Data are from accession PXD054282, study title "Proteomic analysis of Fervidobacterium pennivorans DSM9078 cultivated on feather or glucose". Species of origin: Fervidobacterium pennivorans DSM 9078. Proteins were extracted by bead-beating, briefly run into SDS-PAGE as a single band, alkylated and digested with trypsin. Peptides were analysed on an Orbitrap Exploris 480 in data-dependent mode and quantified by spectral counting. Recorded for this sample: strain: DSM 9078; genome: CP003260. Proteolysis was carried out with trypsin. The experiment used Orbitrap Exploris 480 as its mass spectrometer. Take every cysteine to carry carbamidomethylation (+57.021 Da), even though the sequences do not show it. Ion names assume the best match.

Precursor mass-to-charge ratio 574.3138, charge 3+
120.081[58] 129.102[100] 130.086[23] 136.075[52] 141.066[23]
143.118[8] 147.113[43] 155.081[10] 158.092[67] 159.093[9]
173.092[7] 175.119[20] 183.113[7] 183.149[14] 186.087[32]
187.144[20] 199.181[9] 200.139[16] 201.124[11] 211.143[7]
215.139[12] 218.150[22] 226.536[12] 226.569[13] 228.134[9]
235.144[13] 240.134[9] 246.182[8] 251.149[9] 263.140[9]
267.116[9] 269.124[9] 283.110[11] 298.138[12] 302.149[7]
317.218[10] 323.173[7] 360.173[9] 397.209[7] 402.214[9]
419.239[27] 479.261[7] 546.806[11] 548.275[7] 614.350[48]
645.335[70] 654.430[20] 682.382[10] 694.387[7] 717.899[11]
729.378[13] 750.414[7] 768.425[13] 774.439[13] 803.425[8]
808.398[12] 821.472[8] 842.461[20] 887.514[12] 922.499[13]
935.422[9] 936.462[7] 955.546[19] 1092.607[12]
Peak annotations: 129.102 is y1-18, 130.086 is y1-17, 147.113 is y1, 158.092 is a2, 186.087 is b2, 200.139 is y2-18, 201.124 is y2-17, 218.150 is y2, 269.124 is b3-18, 298.138 is PAE internal, 317.218 is y3, 397.209 is LDPA internal, 479.261 is HLLD internal, 546.806 is y10^2+, 614.350 is y6, 682.382 is y13^2+, 717.899 is y14^2+, 729.378 is y7, 768.425 is y15^2+, 842.461 is y8, 955.546 is y9, 1092.607 is y10
Likeliest peptide: NATAGTLHLLDPAEVAK
ID confidence: firm
Mods: none; Chemical formula: C75H125N21O25; Mass error: +2.3 ppm; Intensity explained: 46%; Backbone bonds with an ion: 11 of 16; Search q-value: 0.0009; Protein match: DNA ligase (ligA, H9UB41); Stretches of unproven order: N1-A2, G5-L7, P12-E14